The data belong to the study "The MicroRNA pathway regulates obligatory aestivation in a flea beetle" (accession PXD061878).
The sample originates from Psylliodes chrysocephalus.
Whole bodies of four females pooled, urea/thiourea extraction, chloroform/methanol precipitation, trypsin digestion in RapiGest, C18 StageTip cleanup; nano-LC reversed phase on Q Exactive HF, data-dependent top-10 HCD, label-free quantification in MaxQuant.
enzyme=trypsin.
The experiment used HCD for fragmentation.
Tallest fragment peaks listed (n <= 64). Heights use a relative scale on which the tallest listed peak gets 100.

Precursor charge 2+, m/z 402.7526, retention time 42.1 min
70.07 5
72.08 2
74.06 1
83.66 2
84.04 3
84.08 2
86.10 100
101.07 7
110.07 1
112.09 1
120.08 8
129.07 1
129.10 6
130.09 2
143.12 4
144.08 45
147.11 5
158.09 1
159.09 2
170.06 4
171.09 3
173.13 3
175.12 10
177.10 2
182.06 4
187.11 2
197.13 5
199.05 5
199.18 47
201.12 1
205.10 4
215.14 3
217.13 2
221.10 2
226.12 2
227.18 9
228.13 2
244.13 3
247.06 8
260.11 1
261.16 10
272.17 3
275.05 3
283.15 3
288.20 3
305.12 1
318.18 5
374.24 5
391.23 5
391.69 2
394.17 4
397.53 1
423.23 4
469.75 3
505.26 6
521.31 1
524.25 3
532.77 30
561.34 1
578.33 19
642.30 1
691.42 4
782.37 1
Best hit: LLGFLNK [very strong, 99%]
PTMs: none | Chemical formula: C39H65N9O9 | Calculated mass: 803.4905 Da | Share of listed intensity explained: 53% | Backbone bonds with an ion: 6 of 6 | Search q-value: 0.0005 | Observed mass: 803.491 Da
Assignments: immonium L/I at 86.10; a2 at 199.18; y5 at 578.33; y2 at 261.16; b2 at 227.18; immonium F at 120.08; y1-H2O at 129.10; internal LGF at 318.18; y1 at 147.11; y3 at 374.24; internal GF at 205.10; y6 at 691.42; y2-NH3 at 244.13; immonium K-NH3 at 84.08; y1-NH3 at 130.09; internal GF-CO at 177.10; internal LN at 228.13; y4 at 521.31